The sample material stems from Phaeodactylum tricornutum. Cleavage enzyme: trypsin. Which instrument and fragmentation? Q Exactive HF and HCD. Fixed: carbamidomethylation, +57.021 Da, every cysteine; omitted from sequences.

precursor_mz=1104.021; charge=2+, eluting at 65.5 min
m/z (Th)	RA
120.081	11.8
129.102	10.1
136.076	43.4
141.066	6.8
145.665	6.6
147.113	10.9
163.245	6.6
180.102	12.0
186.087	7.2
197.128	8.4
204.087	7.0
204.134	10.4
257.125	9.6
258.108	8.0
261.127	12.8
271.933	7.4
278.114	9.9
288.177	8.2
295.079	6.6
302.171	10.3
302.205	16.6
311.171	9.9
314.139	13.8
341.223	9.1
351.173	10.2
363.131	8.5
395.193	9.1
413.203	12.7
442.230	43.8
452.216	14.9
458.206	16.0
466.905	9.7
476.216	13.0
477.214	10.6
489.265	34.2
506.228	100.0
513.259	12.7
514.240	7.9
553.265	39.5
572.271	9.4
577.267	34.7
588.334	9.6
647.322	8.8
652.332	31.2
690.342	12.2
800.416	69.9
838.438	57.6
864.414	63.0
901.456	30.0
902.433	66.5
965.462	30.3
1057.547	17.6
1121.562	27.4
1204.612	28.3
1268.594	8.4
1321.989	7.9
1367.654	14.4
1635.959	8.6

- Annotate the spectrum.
  y1 +K at 147.113 | y2 +G at 204.134 | y3 +M(ox) at 351.173 | y4 +T at 452.216 | y5 +T at 553.265 | y6 +V at 652.332 | y8 +PD at 864.414 | y9 +T at 965.462 | y11 +GV at 1121.562 | b7 at 647.322 | y1-H2O at 129.102 | y5-CH4SO at 489.265 | y6-CH4SO at 588.334 | y8-CH4SO at 800.416 | y9-CH4SO at 901.456 | y11-CH4SO at 1057.547 | int(GGA) at 186.087 | int(GAQ) at 257.125 | int(YGG) at 278.114 | int(VTT) at 302.171 | int(VTPD) at 413.203 | immonium F at 120.081 | immonium Y at 136.076

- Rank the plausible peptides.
  VAYGGAQEYFGVTPDVTTM(ox)GK
Conf.: very strong

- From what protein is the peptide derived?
  glutamate-1-semialdehyde 2,1-aminomutase (PTTT1_LOCUS9835, A0A8J9S1V9), residues 232 to 252.

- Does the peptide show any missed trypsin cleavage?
  The peptide contains none.

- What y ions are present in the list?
  y1, y2, y3, y4, y5, y6, y8, y9 and y11.